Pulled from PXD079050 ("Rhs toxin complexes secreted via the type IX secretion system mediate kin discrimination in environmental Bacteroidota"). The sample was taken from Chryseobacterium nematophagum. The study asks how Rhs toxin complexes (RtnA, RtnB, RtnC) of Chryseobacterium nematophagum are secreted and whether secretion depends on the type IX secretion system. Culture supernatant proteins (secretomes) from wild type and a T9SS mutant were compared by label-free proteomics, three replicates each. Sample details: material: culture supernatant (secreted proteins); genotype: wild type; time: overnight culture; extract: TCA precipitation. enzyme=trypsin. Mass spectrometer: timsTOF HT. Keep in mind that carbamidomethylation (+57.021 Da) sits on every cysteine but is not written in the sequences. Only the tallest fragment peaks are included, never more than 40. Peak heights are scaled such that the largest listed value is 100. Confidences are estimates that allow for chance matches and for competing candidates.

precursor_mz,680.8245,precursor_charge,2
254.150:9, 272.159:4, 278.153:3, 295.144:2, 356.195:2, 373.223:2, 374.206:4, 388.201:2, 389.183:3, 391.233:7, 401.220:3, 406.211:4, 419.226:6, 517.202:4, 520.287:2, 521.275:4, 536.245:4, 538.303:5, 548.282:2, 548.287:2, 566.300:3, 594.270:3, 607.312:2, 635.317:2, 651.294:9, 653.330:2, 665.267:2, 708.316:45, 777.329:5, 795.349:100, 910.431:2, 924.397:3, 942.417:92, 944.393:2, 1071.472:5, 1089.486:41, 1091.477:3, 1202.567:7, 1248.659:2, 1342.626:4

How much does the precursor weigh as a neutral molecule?
By the relation M = (m/z − 1.00728) × 2, M is 1359.634 Da.

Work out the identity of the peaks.
y2 at 278.153; y3 at 406.211; y5 at 594.270; y6 at 651.294; y7 at 708.316; y8 at 795.349; y9 at 942.417; y10 at 1089.486; y11 at 1202.567; b3 at 272.159; b4 at 419.226; b5 at 566.300; b6 at 653.330; y3-H2O at 388.201; y3-NH3 at 389.183; y9-H2O at 924.397; y10-H2O at 1071.472; y10-H2O++ at 536.245; b3-H2O at 254.150; b4-H2O at 401.220; b5-H2O at 548.287; b6-H2O at 635.317; a4 at 391.233; a5 at 538.303; internal FF at 295.144

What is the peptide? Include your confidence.
GTLFFSGGGMQMK
Confidence in the match: 0.99
Also possible: none close